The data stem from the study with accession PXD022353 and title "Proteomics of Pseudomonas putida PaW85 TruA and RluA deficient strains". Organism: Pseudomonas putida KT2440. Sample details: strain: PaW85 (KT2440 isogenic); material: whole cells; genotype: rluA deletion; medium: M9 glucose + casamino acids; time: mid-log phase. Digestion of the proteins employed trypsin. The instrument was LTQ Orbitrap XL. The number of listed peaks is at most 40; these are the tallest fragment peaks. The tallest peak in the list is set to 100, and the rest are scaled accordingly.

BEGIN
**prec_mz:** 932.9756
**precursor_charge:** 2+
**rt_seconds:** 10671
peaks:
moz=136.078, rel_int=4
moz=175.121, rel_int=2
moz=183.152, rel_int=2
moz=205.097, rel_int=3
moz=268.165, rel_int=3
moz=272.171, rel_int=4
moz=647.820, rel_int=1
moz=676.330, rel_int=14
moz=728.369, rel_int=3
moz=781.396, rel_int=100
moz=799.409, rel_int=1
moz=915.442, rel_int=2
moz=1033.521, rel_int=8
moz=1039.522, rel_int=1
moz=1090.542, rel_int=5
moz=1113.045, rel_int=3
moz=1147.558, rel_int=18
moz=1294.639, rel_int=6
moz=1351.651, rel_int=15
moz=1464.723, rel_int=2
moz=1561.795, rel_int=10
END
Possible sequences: {"FGVPLGFGGPHAAYFATR": "almost certain"}
Chemical formula: C90H125N23O21 | Theoretical neutral mass: 1863.9420 Da | Precursor error: -2.9 ppm | Cleavages seen: 11 of 17 | Observed mass: 1863.937 Da
Fragment annotation: 781.396: y15²⁺, 1147.558: y11, 1351.651: y13, 676.330: y13²⁺, 1561.795: y15, 1033.521: y9, 1294.639: y12, 1090.542: y10, 136.078: Imm-Y, 205.097: b2, 728.369: y6, 268.165: int. PLG, 1464.723: y14, 175.121: y1, 799.409: y7, 647.820: y12²⁺